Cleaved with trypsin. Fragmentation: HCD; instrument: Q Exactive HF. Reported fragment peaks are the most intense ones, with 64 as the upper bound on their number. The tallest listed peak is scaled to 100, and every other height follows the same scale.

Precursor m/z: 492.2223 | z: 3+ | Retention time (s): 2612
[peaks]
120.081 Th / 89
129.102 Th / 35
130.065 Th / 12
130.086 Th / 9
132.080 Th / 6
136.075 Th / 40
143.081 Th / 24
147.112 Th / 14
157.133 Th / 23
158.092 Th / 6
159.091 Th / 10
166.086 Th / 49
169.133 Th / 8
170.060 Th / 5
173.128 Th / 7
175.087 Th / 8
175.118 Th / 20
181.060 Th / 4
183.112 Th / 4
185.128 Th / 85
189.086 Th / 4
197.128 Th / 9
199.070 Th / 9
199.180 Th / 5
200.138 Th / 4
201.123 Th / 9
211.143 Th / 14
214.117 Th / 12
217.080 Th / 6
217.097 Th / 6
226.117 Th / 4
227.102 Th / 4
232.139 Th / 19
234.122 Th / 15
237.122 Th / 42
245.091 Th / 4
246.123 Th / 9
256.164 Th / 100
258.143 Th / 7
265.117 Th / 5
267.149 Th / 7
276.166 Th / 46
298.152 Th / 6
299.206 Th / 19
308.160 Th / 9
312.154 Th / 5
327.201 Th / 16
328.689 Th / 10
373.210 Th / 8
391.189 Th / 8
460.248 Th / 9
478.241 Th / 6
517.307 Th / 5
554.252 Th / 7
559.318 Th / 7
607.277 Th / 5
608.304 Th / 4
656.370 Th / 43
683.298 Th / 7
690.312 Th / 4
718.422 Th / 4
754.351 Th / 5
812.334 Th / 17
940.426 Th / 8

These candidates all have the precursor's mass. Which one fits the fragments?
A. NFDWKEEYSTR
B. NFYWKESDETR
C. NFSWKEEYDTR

It is C, NFSWKEEYDTR. How many b and y ions does each candidate match? 3 for A, 3 for B and 8 for C.

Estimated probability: 0.99
Peak identities:
Imm-F: 120.081
y2+: 276.166
Imm-Y: 136.075
y1+: 175.118
y6+: 812.334
a2+: 234.122
Imm-W: 159.091
y7+: 940.426
y3+: 391.189
y4+: 554.252
y5+: 683.298
y1-NH3+: 158.092
y9++: 607.277
b2-NH3+: 245.091